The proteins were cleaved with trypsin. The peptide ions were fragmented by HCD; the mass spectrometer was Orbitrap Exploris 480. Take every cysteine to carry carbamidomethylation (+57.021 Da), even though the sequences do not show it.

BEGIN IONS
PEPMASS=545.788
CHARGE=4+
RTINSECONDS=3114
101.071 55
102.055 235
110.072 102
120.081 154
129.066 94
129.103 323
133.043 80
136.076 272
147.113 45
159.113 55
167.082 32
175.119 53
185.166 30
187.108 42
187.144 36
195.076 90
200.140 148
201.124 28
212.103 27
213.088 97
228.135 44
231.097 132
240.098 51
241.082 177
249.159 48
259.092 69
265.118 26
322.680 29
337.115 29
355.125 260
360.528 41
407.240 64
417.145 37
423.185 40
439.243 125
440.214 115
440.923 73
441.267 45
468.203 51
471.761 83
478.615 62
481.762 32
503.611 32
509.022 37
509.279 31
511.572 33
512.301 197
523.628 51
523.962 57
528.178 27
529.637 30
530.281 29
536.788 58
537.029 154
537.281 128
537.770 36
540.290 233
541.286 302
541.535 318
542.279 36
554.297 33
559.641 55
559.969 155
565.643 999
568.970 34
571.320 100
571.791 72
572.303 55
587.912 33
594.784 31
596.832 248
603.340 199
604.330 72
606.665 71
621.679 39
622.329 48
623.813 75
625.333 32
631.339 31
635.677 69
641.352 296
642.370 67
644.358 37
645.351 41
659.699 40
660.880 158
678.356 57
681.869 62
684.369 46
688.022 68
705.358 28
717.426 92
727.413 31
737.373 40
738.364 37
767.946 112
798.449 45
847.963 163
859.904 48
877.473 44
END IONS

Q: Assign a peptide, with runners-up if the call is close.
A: EENICTLKLHENIARPSR - firm

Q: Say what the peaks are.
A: a1 at 102.055, immonium H at 110.072, immonium C(cam) at 133.043, y1 at 175.119, int NI-CO at 200.140, int NI at 228.135, a2 at 231.097, b2-H2O at 241.082, b2 at 259.092, b3-H2O at 355.125, y9+++ at 360.528, y7++ at 407.240, y11+++ at 440.923, y8++ at 471.761, y12+++ at 478.615, y13+++ at 512.301, y9++ at 540.290, prec-H2O++++ at 541.286, prec-NH3++++ at 541.535, b9-H2O++ at 542.279, y14+++ at 565.643, y10++ at 596.832, y15+++ at 603.340, y16+++ at 641.352, y11++ at 660.880, y17+++ at 684.369, y12++ at 717.426, y13++ at 767.946, y14++ at 847.963

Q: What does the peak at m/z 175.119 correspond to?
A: mz=175.119; ion=y1; description=the last residue (R), charge 1+